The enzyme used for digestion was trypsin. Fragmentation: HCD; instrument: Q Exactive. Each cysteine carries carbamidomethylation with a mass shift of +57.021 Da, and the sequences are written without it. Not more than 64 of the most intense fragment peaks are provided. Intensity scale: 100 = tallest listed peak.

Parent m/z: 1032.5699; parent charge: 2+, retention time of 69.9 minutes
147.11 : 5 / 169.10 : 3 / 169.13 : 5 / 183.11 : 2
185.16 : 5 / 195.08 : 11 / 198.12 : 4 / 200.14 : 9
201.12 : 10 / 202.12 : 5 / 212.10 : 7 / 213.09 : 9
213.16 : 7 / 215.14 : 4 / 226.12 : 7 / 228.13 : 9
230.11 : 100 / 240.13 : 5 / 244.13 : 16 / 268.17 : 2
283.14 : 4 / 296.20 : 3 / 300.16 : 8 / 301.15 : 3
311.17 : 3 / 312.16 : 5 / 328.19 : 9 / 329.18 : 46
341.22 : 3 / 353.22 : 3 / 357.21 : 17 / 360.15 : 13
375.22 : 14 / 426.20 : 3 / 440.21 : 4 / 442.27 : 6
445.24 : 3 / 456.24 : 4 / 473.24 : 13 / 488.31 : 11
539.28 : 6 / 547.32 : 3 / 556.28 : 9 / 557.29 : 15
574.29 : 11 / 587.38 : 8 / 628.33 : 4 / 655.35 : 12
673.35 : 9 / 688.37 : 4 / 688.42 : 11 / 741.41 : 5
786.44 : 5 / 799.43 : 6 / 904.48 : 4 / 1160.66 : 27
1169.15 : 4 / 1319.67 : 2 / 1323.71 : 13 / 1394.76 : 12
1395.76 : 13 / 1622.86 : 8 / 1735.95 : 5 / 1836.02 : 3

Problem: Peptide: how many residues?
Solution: The peptide has 18 residues.

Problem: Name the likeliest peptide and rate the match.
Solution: TQVLDIAYPDFITVLN[Deamidated]KL - fairly confident

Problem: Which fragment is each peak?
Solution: {"230.11": "b2+", "329.18": "b3+", "1160.66": "y10+", "357.21": "y3-H2O+", "244.13": "N[Deamidated]K internal", "557.29": "b5+", "375.22": "y3+", "360.15": "PDF internal", "1323.71": "y11+", "1395.76": "y12+ 13C", "473.24": "PDFI internal", "1394.76": "y12+", "488.31": "y4+", "688.42": "y6+", "574.29": "PDFIT internal", "201.12": "TV internal", "228.13": "QV internal", "213.09": "b2-NH3+", "200.14": "QV-CO internal", "673.35": "PDFITV internal", "328.19": "VLD internal", "300.16": "DIA internal", "1622.86": "y14+", "587.38": "y5+", "212.10": "b2-H2O+", "213.16": "VL internal", "539.28": "b5-H2O+", "442.27": "b4+", "1735.95": "y15+", "741.41": "b7+", "185.16": "VL-CO internal", "312.16": "b3-NH3+", "202.12": "a2+", "215.14": "IT internal", "904.48": "b8+", "456.24": "QVLD internal", "341.22": "QVL internal", "445.24": "IAYP internal", "311.17": "b3-H2O+", "183.11": "TV-H2O internal"}

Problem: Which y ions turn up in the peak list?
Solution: y3, y4, y5, y6, y10, y11, y12, y14 and y15.

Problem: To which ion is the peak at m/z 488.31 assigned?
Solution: m/z 488.31 is due to y4+, that is, the last 4 residues (LNKL), charge 1+.

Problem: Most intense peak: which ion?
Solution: The ion b2+ accounts for m/z 230.11: the first 2 residues (TQ), charge 1+.

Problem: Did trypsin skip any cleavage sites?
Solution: After K17; 1 in total.